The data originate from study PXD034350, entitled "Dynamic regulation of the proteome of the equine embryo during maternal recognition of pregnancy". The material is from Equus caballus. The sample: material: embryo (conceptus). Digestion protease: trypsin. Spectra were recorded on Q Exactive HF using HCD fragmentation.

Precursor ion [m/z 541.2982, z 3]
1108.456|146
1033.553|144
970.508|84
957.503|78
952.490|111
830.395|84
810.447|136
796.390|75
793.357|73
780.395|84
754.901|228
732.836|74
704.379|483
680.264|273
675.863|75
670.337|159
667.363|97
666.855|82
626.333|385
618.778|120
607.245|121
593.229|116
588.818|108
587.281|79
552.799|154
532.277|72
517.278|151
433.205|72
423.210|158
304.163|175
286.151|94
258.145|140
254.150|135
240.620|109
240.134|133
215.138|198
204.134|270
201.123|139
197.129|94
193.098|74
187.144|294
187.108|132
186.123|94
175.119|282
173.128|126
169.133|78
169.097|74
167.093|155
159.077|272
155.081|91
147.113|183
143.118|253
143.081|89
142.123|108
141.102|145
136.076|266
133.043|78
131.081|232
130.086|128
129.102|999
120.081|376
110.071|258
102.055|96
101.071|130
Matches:
1) LTGVFAPRPSTGPH(+57.02)K, probability 70%
Peak annotations: 147.113: y1, 780.395: y7, 1033.553: y9, 517.278: y9^2+, 552.799: y10^2+, 626.333: y11^2+, 675.863: y12^2+, 704.379: y13^2+, 754.901: y14^2+, 215.138: b2, 129.102: y1-18, 130.086: y1-17, 666.855: y12-18^2+, 667.363: y12-17^2+, 197.129: b2-18, 254.150: b3-18, 187.144: a2, 240.134: int TGV-18, 258.145: int TGV, 304.163: int GVF, 110.071: imm H, 120.081: imm F